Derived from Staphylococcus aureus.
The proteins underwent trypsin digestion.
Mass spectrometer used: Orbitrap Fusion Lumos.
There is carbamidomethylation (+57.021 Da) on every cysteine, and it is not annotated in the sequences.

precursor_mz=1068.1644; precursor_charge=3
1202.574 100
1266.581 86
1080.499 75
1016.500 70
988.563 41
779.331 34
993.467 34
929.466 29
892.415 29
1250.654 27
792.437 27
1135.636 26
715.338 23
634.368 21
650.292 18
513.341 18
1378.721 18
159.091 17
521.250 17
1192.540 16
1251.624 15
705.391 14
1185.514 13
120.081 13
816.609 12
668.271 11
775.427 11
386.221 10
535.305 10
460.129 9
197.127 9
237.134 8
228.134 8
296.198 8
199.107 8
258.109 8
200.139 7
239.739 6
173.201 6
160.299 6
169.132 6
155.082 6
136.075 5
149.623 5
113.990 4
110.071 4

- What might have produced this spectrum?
  1) NLGIHVASPVFDGANDDDVWSTIEEAGM[Oxidation]AR (prob. 0.99)

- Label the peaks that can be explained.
  immonium H (110.071), immonium F (120.081), immonium W (159.091), int(PV-CO) (169.132), int(PV) (197.127), a2 (200.139), b2 (228.134), int(HV) (237.134), int(EAG) (258.109), int(NDDD) (460.129), y5 (521.250), b5 (535.305), b6 (634.368), y6 (650.292), y7-CH4SO (715.338), y7 (779.331), b8 (792.437), y8 (892.415), y9-CH4SO (929.466), b10 (988.563), y9 (993.467), y10-CH4SO (1016.500), y10 (1080.499), b11 (1135.636), y11-CH4SO (1202.574), b12 (1250.654), y11 (1266.581), b14 (1378.721)